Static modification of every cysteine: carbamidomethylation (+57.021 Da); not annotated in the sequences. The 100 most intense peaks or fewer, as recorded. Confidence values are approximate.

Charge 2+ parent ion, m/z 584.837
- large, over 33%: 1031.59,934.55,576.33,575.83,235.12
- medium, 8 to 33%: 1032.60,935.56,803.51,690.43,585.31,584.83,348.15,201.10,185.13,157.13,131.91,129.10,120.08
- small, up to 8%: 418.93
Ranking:
  HPMLFVIGVR [0.90]
Mods: none | Molecular formula: C55H89N15O11S | Matched intensity: 77% | Bond coverage: 4 of 9 | Precursor neutral mass: 1167.659 Da | Stretches of unproven order: F5-R10
Peak identities: imm(F) at 120.08 | b2 at 235.12 | b3-H2O at 348.15 | parent-H2O++ at 575.83 | parent-H2O++ M+1 at 576.33 | parent++ at 584.83 | y6 at 690.43 | y7 at 803.51 | y8 at 934.55 | y8 M+1 at 935.56 | y9 at 1031.59

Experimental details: Enzyme: trypsin. Fragmentation by HCD; spectra measured on Orbitrap Exploris 480.